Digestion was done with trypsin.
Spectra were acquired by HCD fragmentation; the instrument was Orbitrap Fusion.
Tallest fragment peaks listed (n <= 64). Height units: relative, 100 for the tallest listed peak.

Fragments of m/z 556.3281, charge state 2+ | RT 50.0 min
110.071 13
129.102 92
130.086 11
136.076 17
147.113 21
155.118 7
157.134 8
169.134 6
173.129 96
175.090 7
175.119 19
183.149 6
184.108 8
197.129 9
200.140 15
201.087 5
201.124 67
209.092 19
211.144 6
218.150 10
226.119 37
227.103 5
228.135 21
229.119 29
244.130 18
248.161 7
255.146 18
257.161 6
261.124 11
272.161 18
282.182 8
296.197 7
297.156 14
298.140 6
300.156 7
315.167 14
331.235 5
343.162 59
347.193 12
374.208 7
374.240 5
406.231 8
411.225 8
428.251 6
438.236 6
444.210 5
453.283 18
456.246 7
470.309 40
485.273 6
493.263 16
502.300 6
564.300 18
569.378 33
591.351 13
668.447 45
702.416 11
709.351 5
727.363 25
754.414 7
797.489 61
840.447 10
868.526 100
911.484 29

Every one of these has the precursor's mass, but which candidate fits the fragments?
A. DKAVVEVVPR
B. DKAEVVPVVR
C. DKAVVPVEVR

Answer: B (DKAEVVPVVR).

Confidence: high, 99%
Assigned peaks: 175.119 y1+, 470.309 y4+, 569.378 y5+, 668.447 y6+, 797.489 y7+, 868.526 y8+, 244.130 b2+, 315.167 b3+, 444.210 b4+, 257.161 y2-NH3+, 453.283 y4-NH3+, 226.119 b2-H2O+, 227.103 b2-NH3+, 297.156 b3-H2O+, 298.140 b3-NH3+, 411.225 b8-NH3++, 296.197 int. VVP, 300.156 int. AEV, 428.251 int. KAEV